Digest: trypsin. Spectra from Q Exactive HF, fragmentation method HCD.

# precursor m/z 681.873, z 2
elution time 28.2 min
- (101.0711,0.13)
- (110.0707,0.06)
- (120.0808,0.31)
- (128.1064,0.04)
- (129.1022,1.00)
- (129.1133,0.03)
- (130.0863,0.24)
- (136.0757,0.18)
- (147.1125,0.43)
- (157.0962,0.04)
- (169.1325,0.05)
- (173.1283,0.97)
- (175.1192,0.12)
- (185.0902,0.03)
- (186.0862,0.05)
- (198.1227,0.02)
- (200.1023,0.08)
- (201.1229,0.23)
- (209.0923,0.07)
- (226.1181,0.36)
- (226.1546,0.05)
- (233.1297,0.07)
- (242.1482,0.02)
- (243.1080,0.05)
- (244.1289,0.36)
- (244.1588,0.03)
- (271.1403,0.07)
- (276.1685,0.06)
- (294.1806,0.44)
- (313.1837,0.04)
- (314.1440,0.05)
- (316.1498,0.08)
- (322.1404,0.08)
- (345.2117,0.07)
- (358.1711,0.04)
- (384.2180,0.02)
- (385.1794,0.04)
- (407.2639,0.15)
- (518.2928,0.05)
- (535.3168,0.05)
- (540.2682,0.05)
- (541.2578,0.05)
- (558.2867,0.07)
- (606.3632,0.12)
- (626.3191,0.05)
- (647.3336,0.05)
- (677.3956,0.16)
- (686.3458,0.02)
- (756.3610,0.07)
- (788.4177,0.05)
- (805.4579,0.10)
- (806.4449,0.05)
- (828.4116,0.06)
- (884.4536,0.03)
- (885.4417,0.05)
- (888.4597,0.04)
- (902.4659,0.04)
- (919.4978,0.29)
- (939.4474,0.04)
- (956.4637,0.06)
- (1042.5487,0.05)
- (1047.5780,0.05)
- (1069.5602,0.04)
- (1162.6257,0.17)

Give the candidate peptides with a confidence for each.
SIDKNQAAQLFK (0.99)

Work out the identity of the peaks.
y1 147.11 | y2 294.18 | y3 407.26 | y5 606.36 | y6 677.40 | y7 805.46 | y8 919.50 | y10 1162.63 | b2 201.12 | b3 316.15 | b5 558.29 | b6 686.35 | b8 828.41 | b10 1069.56 | y1-H2O 129.10 | y1-NH3 130.09 | y2-H2O 276.17 | y4-NH3 518.29 | y8-NH3 902.47 | b5-NH3 541.26 | b9-NH3 939.45 | a2 173.13 | QA internal 200.10 | QL internal 242.15 | NQ internal 243.11 | DK internal 244.13 | QAA internal 271.14 | AQL internal 313.18 | NQA internal 314.14 | DKN internal 358.17 | NQAA internal 385.18 | Q immonium 101.07 | F immonium 120.08

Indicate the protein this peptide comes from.
60S ribosomal protein L7a (PCOR1329_LOCUS25214, A0ABN9S0C0, Prorocentrum cordatum), residues 107 to 118.

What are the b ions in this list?
b2, b3, b5, b6, b8 and b10.

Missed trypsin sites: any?
Yes, 1; the enzyme did not cut after K4.

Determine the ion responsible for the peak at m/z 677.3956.
m/z 677.3956 is assigned as y6, that is, the last 6 residues (AAQLFK), charge 1+.